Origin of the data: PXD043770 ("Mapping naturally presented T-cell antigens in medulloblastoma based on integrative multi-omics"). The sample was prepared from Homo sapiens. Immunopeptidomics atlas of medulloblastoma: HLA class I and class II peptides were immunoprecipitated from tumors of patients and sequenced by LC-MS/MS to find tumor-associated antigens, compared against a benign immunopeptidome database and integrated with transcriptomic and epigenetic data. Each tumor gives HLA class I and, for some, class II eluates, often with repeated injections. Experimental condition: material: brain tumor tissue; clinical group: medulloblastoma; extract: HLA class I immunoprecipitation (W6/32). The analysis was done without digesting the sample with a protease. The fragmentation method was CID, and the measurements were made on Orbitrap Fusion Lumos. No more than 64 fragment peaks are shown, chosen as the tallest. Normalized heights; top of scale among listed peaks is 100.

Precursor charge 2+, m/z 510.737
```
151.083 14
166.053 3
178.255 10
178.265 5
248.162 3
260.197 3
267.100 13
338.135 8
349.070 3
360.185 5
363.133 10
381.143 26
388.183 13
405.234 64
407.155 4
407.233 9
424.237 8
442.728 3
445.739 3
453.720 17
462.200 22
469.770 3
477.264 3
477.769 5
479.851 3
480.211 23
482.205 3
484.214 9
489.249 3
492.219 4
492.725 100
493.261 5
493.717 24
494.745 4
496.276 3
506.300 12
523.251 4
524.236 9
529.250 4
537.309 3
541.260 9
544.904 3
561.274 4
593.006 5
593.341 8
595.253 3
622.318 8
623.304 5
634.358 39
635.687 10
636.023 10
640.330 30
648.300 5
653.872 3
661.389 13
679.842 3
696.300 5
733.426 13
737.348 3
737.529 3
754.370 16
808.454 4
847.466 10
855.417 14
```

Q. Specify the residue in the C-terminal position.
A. M = methionine.

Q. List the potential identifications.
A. QPESVVNTM[Oxidation]
Assignment confidence: high

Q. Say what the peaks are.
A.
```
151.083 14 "?"
166.053 3 "y(1)"
178.255 10 "?"
178.265 5 "?"
248.162 3 "?"
260.197 3 "?"
267.100 13 "y(2)"
338.135 8 "b(3)-NH3"
349.070 3 "?"
360.185 5 "?"
363.133 10 "y(3)-H2O"
381.143 26 "y(3)"
388.183 13 "?"
405.234 64 "?"
407.155 4 "?"
407.233 9 "?"
424.237 8 "?"
442.728 3 "?"
445.739 3 "?"
453.720 17 "?"
462.200 22 "y(4)-H2O"
469.770 3 "?"
477.264 3 "?"
477.769 5 "?"
479.851 3 "?"
480.211 23 "y(4)"
482.205 3 "?"
484.214 9 "?"
489.249 3 "?"
492.219 4 "?"
492.725 100 "?"
493.261 5 "?"
493.717 24 "?"
494.745 4 "?"
496.276 3 "?"
506.300 12 "?"
523.251 4 "b(5)-H2O"
524.236 9 "b(5)-NH3"
529.250 4 "?"
537.309 3 "?"
541.260 9 "b(5)"
544.904 3 "?"
561.274 4 "y(5)-H2O"
593.006 5 "?"
593.341 8 "?"
595.253 3 "?"
622.318 8 "b(6)-H2O"
623.304 5 "b(6)-NH3"
634.358 39 "?"
635.687 10 "?"
636.023 10 "?"
640.330 30 "b(6)"
648.300 5 "y(6)-H2O"
653.872 3 "?"
661.389 13 "?"
679.842 3 "?"
696.300 5 "?"
733.426 13 "?"
737.348 3 "b(7)-NH3"
737.529 3 "?"
754.370 16 "b(7)"
808.454 4 "?"
847.466 10 "?"
855.417 14 "b(8)"
```

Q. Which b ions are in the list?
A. b5, b6, b7 and b8.

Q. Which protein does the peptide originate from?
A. Glutamine--fructose-6-phosphate aminotransferase [isomerizing] 1 (GFPT1, Q06210), residues 350 to 358.

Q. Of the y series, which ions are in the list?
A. y1, y2, y3 and y4.